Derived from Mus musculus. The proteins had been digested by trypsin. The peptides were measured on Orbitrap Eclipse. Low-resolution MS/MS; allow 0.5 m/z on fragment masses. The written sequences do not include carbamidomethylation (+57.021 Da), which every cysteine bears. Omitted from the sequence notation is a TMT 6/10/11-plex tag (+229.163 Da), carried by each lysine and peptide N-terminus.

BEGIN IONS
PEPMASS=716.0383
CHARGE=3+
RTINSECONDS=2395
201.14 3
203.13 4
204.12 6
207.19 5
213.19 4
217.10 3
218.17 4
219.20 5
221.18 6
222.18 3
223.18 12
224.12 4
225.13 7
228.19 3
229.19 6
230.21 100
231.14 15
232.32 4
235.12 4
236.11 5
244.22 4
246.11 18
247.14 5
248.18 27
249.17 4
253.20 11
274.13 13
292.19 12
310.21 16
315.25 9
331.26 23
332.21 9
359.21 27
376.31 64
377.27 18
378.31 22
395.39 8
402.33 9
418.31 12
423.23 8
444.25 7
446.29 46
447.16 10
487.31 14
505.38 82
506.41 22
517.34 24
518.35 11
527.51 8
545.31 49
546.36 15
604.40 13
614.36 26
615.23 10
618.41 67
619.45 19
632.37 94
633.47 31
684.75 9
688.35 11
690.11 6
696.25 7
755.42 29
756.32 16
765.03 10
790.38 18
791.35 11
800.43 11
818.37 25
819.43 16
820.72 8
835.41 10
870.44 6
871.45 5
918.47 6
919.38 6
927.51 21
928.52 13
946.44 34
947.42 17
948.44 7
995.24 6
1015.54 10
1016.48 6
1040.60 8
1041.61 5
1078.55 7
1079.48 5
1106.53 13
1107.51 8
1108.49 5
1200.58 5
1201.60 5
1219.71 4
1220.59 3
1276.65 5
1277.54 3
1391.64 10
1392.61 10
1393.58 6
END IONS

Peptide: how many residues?
The peptide has 14 residues.

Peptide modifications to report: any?
No.

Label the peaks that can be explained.
253.20 y(2)^2, 331.26 a(1), 359.21 b(1), 376.31 y(1), 377.27 y(1) M+1, 378.31 y(4)^2, 418.31 a(2), 446.29 b(2), 447.16 b(2) M+1, 487.31 y(2)-H2O, 505.38 y(2), 506.41 y(2) M+1, 517.34 a(3), 545.31 b(3), 546.36 b(3) M+1, 604.40 a(4), 614.36 b(4)-H2O, 615.23 b(4)-H2O M+1, 618.41 y(3), 619.45 y(3) M+1, 632.37 b(4), 633.47 b(4) M+1, 696.25 b(10)^2, 755.42 y(4), 756.32 y(4) M+1, 765.03 b(11)^2, 800.43 b(5)-H2O, 818.37 b(5), 819.43 b(5) M+1, 870.44 y(5), 918.47 a(6), 927.51 y(6), 946.44 b(6), 947.42 b(6) M+1, 1040.60 y(7), 1041.61 y(7) M+1, 1106.53 b(7), 1107.51 b(7) M+1, 1200.58 y(8), 1201.60 b(8)-H2O, 1219.71 b(8), 1220.59 b(8) M+1, 1276.65 b(9), 1277.54 b(9) M+1, 1391.64 b(10), 1392.61 b(10) M+1

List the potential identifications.
1) ESVSWQCLGDHLEK - very high, 99%

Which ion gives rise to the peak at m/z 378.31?
The ion at m/z 378.31 is y(4)^2, corresponding to the last 4 residues (HLEK), charge 2+.

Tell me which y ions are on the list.
y1, y2, y3, y4, y5, y6, y7 and y8.

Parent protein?
Cytochrome b5 reductase 4 (Cyb5r4, Q3TDX8), residues 255 to 268.